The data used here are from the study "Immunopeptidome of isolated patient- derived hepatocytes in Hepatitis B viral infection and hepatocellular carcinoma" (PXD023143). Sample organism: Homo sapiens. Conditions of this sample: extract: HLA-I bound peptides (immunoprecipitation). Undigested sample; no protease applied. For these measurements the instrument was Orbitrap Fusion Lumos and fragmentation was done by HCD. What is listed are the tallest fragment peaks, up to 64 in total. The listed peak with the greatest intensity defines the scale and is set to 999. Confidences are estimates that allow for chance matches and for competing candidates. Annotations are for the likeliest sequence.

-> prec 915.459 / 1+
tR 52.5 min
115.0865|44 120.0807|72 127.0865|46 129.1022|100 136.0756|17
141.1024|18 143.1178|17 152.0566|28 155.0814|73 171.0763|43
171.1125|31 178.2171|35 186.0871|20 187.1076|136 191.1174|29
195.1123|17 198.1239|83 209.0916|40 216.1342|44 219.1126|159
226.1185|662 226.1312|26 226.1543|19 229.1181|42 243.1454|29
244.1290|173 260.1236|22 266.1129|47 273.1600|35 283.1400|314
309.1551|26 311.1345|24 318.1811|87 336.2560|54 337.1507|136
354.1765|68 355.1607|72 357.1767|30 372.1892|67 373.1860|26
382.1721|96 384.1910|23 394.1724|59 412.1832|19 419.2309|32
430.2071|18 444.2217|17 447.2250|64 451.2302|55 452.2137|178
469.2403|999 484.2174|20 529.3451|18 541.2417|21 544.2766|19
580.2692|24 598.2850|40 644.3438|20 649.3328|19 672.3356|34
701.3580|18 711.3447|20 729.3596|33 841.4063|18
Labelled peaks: {"y2": 187.1076, "y3": 244.1290, "y4": 372.1892, "y5": 469.2403, "y6": 598.2850, "b2": 219.1126, "b3": 318.1811, "b4": 447.2250, "b5": 544.2766, "b6": 672.3356, "b7": 729.3596, "y3-18": 226.1185, "y4-18": 354.1765, "y4-17": 355.1607, "y5-17": 452.2137, "y6-18": 580.2692, "b7-18": 711.3447, "a2": 191.1174, "a4": 419.2309, "a6": 644.3438, "a7": 701.3580, "GP-28 internal": 127.0865, "AV-28 internal": 143.1178, "GP internal": 155.0814, "AV internal": 171.1125, "QG internal": 186.0871, "VE internal": 229.1181, "PQG internal": 283.1400, "EPQG internal": 412.1832, "imm(F)": 120.0807}
Top candidate: FAVEPQGPA (99%)
Modifications: none
Elemental formula: C42H62N10O13
Theoretical neutral mass: 914.4498 Da
Matched intensity: 73%
Bonds covered: 6 of 8
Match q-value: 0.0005
Organism: Homo sapiens